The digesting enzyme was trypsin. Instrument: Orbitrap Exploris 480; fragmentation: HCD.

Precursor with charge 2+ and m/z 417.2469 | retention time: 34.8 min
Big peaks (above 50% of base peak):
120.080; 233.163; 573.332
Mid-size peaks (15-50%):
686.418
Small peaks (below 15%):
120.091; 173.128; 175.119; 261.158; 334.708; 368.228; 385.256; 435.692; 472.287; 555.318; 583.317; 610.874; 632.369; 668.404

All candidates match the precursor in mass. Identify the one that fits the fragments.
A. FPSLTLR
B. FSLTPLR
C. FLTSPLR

Answer: C

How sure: confident
Fragment ions:
120.080,immonium F
175.119,y1
233.163,a2
261.158,b2
334.708,y6-18^2+
368.228,y3-17
385.256,y3
472.287,y4
555.318,y5-18
573.332,y5
668.404,y6-18
686.418,y6